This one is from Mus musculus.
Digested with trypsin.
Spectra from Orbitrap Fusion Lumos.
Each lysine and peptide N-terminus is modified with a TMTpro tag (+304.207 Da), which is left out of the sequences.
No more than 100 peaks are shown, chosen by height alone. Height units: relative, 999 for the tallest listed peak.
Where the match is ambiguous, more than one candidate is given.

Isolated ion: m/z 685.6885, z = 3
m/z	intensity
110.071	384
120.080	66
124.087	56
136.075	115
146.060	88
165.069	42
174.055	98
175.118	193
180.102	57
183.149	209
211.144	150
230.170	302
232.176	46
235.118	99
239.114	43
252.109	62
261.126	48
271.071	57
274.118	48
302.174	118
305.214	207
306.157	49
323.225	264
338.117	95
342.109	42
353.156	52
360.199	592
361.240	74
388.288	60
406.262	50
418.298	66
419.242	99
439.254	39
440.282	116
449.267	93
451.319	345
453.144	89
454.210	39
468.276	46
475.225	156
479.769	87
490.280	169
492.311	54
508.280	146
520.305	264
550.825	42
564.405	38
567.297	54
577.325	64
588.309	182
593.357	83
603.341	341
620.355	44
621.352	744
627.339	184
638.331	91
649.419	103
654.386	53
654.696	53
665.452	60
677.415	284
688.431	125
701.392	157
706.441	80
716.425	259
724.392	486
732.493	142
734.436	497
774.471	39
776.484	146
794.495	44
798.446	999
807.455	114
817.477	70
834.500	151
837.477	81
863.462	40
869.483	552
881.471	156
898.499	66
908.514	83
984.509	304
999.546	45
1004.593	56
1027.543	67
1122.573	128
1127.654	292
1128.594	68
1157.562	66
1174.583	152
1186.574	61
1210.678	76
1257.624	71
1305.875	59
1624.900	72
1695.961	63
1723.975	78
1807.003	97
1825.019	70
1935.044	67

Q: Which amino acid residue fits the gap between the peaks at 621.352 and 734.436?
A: For a gap of 113.084, the match is leucine or isoleucine (L/I), with residue mass 113.084.

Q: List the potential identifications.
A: GSATLM(ox)W(kyn)DAPLLDGGAR
Conf.: highly likely, 90%
Other candidates: nothing close

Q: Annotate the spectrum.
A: [(175.118, "y1"), (183.149, "internal PL-CO"), (211.144, "internal PL"), (261.126, "internal LM(ox)"), (305.214, "intact tag"), (338.117, "internal M(ox)W(kyn)"), (360.199, "y4"), (439.254, "internal PLLD"), (449.267, "b2"), (453.144, "internal M(ox)W(kyn)D"), (475.225, "y5"), (492.311, "a3"), (520.305, "b3"), (588.309, "y6"), (593.357, "a4"), (603.341, "b4-H2O"), (621.352, "b4"), (701.392, "y7"), (706.441, "a5"), (716.425, "b5-H2O"), (734.436, "b5"), (798.446, "y8"), (817.477, "b6-CH4SO"), (863.462, "b6-H2O"), (869.483, "y9"), (881.471, "b6"), (984.509, "y10"), (1122.573, "b8-CH4SO"), (1157.562, "y11-NH3"), (1174.583, "y11"), (1186.574, "b8"), (1257.624, "y12-CH4SO")]